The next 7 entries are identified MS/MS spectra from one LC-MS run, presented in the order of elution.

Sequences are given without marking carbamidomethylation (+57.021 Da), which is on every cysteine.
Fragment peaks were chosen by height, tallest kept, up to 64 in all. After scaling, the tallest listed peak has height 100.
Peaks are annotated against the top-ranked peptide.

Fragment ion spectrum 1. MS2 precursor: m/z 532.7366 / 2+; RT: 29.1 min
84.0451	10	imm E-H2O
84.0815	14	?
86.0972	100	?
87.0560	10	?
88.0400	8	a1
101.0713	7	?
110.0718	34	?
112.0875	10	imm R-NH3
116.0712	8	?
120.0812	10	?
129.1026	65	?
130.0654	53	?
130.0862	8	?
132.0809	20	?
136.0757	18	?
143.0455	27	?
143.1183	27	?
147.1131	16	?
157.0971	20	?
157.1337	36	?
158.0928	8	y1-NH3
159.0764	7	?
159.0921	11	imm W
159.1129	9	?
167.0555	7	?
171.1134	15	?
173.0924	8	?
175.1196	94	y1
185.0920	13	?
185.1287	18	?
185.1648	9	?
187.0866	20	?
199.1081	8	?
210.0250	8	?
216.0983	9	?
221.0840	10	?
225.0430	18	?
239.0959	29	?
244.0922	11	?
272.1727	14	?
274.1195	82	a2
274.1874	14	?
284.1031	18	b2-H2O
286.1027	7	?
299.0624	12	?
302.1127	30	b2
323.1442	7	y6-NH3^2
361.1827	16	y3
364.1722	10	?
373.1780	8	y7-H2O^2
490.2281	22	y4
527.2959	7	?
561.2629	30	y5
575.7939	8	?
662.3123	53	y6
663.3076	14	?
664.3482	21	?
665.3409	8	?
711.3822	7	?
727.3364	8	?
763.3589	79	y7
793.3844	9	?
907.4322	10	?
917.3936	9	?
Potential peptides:
1) DWTTAEADR | 0.99

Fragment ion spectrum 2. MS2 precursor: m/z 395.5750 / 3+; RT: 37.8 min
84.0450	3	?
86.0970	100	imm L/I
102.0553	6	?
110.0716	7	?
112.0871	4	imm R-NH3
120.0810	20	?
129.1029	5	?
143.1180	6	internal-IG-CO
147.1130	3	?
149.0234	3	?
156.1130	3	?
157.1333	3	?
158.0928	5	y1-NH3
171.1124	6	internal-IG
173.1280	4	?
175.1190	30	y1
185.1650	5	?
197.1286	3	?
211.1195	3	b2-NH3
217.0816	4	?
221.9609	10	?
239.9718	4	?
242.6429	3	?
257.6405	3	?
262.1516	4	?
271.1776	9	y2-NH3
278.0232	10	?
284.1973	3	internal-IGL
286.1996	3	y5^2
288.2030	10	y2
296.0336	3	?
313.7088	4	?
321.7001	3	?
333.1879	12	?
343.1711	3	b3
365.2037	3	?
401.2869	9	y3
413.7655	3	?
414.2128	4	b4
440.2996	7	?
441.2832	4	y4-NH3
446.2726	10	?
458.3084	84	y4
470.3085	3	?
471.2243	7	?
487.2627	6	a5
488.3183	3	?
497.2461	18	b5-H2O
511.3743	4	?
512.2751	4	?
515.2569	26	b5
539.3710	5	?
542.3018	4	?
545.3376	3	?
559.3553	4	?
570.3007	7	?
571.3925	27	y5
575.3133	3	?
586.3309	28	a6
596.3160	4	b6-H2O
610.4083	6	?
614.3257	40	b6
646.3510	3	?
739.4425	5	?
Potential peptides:
1) ARDATVIGLIR | 0.99
Likely interfering peptide: LRGLVAELASR (3+, m/z 395.57): 262.1516 [y2] | 333.1879 [y3] | 440.2996 [b4] | 446.2726 [y4] | 575.3133 [y5] | 646.3510 [y6] | 739.4425 [b7]

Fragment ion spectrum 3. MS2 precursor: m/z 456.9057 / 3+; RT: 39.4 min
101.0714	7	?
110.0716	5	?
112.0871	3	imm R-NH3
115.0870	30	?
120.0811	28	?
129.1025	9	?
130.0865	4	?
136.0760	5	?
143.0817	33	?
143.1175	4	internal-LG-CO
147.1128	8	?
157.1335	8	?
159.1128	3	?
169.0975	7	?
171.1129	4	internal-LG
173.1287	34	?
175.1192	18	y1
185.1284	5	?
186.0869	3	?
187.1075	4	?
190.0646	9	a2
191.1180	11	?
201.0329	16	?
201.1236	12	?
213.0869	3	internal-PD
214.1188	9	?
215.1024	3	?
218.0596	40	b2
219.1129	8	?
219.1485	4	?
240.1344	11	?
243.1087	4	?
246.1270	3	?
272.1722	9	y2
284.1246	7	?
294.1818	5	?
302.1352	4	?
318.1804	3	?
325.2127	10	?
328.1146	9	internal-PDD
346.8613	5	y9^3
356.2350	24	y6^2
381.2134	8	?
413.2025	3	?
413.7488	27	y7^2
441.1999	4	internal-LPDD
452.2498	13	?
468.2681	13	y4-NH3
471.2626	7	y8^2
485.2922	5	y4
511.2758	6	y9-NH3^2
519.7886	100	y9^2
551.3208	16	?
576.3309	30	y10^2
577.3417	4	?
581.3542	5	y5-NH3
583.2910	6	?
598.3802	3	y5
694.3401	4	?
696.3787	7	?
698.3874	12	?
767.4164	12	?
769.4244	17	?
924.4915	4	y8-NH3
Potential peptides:
1) GCLPDDLLGRPR | 0.99
Likely interfering peptide: AAAFVASFK (2+, m/z 456.25): 143.0817 [b2] | 147.1128 [y1] | 214.1188 [b3] | 294.1818 [y2] | 381.2134 [y3] | 452.2498 [y4] | 551.3208 [y5] | 698.3874 [y6] | 769.4244 [y7]

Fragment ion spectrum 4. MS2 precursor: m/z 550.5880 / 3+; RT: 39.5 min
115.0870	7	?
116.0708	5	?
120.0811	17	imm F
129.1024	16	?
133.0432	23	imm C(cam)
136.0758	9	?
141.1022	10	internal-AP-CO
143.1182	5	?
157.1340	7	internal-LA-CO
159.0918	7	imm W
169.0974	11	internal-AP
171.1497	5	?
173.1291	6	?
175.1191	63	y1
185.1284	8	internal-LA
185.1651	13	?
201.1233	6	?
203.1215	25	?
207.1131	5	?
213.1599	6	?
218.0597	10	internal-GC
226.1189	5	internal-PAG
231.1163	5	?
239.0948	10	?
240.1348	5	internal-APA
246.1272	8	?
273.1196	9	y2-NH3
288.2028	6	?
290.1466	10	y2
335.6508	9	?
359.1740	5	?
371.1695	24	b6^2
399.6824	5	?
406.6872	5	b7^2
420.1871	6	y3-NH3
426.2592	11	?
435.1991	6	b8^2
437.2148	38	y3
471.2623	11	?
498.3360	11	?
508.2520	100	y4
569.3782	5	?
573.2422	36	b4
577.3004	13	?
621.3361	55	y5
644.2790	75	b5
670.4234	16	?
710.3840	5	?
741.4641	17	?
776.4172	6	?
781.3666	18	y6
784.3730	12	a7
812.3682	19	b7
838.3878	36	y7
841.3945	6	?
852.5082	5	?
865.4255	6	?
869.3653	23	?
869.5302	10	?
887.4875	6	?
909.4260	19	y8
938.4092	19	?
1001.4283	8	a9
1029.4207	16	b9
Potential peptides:
1) WRDDAPAGCLAFDR | 0.99
Likely interfering peptide: MVQATAPLLR (2+, m/z 550.32): 231.1163 [b2] | 288.2028 [y2] | 359.1740 [b3] | 569.3782 [y5] | 670.4234 [y6] | 741.4641 [y7]

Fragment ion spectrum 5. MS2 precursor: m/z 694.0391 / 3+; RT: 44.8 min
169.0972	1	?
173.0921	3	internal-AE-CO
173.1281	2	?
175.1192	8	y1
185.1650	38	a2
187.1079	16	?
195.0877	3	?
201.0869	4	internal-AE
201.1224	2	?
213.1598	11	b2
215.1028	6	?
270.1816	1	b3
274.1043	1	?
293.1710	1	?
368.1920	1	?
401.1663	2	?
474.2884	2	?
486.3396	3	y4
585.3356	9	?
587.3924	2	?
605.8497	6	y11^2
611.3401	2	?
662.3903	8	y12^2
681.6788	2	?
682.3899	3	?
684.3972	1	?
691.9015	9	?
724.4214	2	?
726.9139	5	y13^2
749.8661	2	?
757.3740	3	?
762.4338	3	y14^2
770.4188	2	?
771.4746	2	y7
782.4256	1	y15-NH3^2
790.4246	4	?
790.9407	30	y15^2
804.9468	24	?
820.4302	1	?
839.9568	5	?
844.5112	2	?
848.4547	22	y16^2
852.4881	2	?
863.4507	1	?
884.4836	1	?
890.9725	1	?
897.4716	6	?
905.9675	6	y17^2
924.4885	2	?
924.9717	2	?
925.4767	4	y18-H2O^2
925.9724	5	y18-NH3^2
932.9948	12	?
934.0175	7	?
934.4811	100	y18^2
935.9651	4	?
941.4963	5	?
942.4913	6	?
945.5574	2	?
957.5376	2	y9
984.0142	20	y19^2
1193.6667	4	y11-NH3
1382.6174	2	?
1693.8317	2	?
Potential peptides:
1) IVGDDGAELPRGEVGEIVVR | 0.99

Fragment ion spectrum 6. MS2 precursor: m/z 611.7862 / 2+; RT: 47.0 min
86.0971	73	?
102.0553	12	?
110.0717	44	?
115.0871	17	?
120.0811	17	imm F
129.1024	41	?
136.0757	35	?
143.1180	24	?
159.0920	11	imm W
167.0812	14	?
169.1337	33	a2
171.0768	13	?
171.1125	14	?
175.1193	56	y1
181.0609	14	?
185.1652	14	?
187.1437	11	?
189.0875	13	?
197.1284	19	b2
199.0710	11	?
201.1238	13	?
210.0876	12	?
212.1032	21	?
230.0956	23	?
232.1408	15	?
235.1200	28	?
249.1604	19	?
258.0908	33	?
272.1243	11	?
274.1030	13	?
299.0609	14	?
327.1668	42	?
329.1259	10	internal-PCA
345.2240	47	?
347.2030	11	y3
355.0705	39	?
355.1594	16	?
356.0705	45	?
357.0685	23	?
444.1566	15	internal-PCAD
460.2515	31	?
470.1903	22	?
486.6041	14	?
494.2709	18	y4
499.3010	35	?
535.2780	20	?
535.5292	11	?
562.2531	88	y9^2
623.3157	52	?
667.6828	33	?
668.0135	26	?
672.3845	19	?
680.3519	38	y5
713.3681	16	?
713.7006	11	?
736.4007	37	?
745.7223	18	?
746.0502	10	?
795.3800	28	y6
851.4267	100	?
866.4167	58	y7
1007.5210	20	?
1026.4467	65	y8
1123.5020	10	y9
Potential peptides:
1) VPCADWFATR | 0.99

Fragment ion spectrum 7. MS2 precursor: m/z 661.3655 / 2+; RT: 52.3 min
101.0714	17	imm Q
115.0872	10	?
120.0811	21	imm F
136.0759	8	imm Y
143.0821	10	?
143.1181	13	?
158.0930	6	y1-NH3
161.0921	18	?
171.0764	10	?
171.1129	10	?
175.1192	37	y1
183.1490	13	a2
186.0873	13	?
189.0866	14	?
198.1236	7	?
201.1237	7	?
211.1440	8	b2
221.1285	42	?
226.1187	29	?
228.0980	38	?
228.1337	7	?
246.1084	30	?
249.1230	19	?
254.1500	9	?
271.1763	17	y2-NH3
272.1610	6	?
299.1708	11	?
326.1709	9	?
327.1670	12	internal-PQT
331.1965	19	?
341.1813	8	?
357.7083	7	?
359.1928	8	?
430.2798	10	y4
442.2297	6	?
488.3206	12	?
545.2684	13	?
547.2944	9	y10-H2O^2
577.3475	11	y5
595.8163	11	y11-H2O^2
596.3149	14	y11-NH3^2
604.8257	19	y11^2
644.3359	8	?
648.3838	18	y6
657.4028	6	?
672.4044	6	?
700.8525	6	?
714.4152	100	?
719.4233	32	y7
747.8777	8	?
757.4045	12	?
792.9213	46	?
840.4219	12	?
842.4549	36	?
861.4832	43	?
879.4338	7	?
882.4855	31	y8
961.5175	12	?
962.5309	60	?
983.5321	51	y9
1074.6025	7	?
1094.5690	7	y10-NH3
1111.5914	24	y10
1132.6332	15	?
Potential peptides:
1) LPQTYAAFAALR | 0.99
Likely interfering peptide: TSGLTFPEVITR (2+, m/z 660.86): 189.0866 [b2] | 246.1084 [b3] | 359.1928 [b4] | 488.3206 [y4] | 714.4152 [y6] | 861.4832 [y7] | 962.5309 [y8] | 1132.6332 [y10]

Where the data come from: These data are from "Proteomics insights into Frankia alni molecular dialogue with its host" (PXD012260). The sample was taken from Frankia alni ACN14a. The sample: strain: ACN14a. Cleaved with trypsin. Instrument | Q Exactive.